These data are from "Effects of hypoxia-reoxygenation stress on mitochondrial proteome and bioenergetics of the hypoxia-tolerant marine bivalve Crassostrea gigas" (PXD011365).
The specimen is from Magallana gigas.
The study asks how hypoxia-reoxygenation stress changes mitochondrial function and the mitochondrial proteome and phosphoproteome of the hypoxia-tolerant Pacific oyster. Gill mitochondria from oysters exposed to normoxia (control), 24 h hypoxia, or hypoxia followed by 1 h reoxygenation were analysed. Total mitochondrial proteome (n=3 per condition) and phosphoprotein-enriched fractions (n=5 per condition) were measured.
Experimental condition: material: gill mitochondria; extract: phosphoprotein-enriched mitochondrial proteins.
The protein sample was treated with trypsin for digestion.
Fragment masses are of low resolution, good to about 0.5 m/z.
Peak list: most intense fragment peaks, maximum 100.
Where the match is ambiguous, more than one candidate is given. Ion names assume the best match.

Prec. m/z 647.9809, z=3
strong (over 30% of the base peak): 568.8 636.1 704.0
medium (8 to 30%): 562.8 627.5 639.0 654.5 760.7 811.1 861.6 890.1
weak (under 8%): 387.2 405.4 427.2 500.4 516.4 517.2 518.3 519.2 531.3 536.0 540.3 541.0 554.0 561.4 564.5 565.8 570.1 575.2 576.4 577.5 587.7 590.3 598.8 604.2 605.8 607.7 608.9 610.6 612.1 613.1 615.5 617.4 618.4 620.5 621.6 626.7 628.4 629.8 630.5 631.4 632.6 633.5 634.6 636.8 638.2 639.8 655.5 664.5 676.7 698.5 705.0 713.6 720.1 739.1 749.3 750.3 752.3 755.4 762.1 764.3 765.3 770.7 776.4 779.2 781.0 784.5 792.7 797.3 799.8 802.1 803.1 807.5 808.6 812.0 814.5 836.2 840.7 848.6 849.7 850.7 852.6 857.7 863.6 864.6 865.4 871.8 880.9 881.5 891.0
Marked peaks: 568.8: y15-H2O^3 | 704.0: y12^2 | 760.7: y13^2 | 811.1: y14^2 | 654.5: y11^2 | 861.6: y15^2 | 890.1: y16^2
Suggested sequence: YGTTLVPMSEDDKLNMK, probability 0.99
Elemental formula: C83H136N20O29S2
Calculated mass: 1940.9224 Da
Share of listed intensity explained: 41%
Observed mass: 1940.921 Da